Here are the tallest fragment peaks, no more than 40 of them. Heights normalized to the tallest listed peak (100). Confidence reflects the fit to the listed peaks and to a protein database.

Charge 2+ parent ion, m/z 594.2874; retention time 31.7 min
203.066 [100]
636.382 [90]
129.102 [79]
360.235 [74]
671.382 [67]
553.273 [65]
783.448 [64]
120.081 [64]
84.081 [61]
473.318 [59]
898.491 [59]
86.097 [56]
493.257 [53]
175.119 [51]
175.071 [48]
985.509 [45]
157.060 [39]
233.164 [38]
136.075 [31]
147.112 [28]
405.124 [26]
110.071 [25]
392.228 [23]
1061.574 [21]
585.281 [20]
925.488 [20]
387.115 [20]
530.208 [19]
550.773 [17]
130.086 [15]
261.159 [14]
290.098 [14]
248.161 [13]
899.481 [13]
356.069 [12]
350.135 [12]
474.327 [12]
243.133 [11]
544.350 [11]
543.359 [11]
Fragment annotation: 175.119: y1 | 360.235: y3 | 473.318: y4 | 636.382: y5 | 783.448: y6 | 392.228: y6^2 | 985.509: y8 | 493.257: y8^2 | 550.773: y9^2 | 203.066: b2 | 290.098: b3 | 405.124: b4 | 387.115: b4-18 | 175.071: a2 | 585.281: prec-18^2 | 350.135: internal SDF | 84.081: immonium K-17 | 86.097: immonium L/I | 120.081: immonium F | 136.075: immonium Y
Sequence: SDSDFYIGKR
Confidence in the match: very high
Modified residues: none; Molecular formula: C52H78N14O18; Error: -1.4 ppm; Share of listed intensity explained: 62%; Bond coverage: 8 of 9; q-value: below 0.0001; Source protein: Large ribosomal subunit protein eL33 (A0A7M7QF19); Residues: 69-78; Taxon: Nasonia vitripennis; Measured neutral mass: 1186.560 Da; Order not shown by the fragments: G8-K9

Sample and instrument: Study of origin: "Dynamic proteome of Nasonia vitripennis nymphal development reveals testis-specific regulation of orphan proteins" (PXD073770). The sample comes from Nasonia vitripennis. The enzyme used for digestion was trypsin. Instrument | Q Exactive HF.